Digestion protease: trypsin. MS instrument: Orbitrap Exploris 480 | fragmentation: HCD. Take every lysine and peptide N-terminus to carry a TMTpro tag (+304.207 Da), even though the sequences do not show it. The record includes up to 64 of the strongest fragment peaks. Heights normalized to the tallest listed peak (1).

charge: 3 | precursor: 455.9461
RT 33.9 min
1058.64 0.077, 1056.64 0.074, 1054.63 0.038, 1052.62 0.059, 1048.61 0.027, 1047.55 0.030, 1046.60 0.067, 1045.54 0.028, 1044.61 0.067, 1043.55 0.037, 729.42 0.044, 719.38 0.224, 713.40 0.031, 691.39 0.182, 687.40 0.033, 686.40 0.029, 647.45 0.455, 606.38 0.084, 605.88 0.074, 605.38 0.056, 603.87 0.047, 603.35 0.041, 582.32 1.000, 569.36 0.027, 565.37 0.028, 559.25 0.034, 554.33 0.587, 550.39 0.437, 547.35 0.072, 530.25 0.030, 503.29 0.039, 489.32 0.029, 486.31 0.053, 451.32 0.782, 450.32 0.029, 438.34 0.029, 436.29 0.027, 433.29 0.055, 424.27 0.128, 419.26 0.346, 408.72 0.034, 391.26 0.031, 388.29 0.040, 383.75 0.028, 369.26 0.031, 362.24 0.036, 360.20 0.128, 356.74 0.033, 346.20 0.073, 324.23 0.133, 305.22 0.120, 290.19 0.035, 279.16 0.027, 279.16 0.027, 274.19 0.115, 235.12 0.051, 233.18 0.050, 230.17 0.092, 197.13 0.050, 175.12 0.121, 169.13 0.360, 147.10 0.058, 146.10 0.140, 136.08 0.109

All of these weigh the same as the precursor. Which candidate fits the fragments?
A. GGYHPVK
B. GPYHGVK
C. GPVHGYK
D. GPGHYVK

A
Compare the matched b and y ions: 10 for A, 4 for B, 2 for C and 4 for D.

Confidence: 0.99
Fragment annotation: y1 +K at 451.32, y2 +V at 550.39, y3 +P at 647.45, y3²⁺ at 324.23, b1 +G at 362.24, b2 +G at 419.26, b3 +Y at 582.32, b4 +H at 719.38, b4²⁺ at 360.20, b5²⁺ +P at 408.72, a2 at 391.26, a3 at 554.33, a4 at 691.39, int(PV-CO) at 169.13, int(PV) at 197.13, int(HP) at 235.12, imm Y at 136.08, cleaved tag at 305.22